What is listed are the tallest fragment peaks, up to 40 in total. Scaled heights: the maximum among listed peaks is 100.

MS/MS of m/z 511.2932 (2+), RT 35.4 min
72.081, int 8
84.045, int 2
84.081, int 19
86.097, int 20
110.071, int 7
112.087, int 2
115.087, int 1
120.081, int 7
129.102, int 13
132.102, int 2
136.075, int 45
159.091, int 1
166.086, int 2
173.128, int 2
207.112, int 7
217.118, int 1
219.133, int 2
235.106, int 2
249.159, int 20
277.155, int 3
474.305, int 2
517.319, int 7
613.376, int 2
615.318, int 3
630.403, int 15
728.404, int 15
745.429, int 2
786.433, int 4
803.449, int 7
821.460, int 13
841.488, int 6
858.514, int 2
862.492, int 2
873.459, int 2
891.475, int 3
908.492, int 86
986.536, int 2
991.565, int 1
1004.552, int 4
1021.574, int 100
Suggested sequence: YLDRVRSL - 50% or YIDRVRSL - 50%
I/L variants: identical fragment masses.
Matched peaks for the first candidate: 132.102: y1, 219.133: y2, 474.305: y4, 630.403: y5, 745.429: y6, 858.514: y7, 277.155: b2, 803.449: b6, 613.376: y5-NH3, 728.404: y6-NH3, 841.488: y7-NH3, 873.459: b7-NH3, 249.159: a2, 1021.574: parent, 72.081: imm V, 86.097: imm L/I, 112.087: imm R-NH3, 136.075: imm Y

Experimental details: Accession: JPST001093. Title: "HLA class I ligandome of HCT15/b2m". The sample derives from Homo sapiens. Digestion enzyme: none used. Source instrument: Q Exactive.